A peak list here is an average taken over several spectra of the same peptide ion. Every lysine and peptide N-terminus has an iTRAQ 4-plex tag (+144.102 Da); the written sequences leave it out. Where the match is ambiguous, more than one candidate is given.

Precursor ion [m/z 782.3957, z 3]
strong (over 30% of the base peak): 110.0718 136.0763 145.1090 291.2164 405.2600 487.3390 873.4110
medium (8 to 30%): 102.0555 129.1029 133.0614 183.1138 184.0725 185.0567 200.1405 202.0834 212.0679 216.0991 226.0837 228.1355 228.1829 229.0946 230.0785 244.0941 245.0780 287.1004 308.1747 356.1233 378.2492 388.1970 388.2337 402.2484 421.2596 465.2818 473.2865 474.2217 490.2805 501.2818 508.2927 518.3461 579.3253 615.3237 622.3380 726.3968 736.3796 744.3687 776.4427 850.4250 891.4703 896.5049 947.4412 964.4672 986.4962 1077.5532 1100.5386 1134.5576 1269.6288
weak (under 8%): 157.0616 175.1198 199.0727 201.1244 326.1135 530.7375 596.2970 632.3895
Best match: YISNNNNINGNSIGFNSSK
Match probability: 0.99
Mods: only the fixed ones; Elemental formula: C94[13C]6H157N29[15N]2O34; Theoretical neutral mass: 2344.1651 Da
Explained peaks: {"imm Y": 136.0763, "cleaved tag": 145.1090, "y1": 291.2164, "b1": 308.1747, "y2": 378.2492, "b2": 421.2596, "y3": 465.2818, "b3-H2O": 490.2805, "b3": 508.2927, "y4": 579.3253, "b4": 622.3380, "y5": 726.3968, "b5": 736.3796, "b6": 850.4250, "y7": 896.5049, "b7-NH3": 947.4412, "b7": 964.4672, "b8": 1077.5532}

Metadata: The sample was taken from Plasmodium falciparum. Precursors were fragmented using HCD.